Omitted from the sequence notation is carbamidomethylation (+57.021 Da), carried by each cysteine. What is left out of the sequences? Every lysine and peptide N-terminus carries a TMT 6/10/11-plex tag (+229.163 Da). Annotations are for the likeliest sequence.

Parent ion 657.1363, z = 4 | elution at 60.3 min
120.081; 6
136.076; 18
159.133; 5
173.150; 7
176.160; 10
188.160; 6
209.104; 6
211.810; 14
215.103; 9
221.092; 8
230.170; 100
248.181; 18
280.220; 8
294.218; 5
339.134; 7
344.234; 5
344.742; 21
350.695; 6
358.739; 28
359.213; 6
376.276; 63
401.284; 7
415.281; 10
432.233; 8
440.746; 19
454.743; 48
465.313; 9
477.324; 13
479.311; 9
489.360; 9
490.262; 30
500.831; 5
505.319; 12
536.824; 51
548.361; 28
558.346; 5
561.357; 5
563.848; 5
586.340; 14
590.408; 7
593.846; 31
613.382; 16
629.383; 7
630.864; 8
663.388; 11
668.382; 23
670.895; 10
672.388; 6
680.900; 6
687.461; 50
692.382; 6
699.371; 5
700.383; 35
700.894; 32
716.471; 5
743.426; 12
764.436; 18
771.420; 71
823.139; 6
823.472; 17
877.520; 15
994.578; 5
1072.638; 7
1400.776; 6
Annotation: [(376.276, "y1"), (505.319, "y2"), (668.382, "y3"), (563.848, "y5^2+"), (613.382, "y6^2+"), (670.895, "y7^2+"), (294.218, "b1^2+"), (716.471, "b2"), (358.739, "b2^2+"), (415.281, "b3^2+"), (479.311, "b4^2+"), (1072.638, "b5"), (536.824, "b5^2+"), (593.846, "b6^2+"), (1400.776, "b8"), (700.894, "b8^2+"), (692.382, "b8-NH3^2+"), (136.076, "imm Y"), (230.170, "intact tag")]
Assignment: KELQDNVDVTKYEK
Match confidence: 99%
Modifications: only the fixed ones
Formula: C106[13C]16H201N23[15N]4O35
Bond coverage: 12 of 13
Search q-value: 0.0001
Measured neutral mass: 2624.516 Da

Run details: Species of origin: Mus musculus. Recorded for this sample: material: liver. Digestion enzyme: trypsin. Mass spectrometer: Q Exactive HF.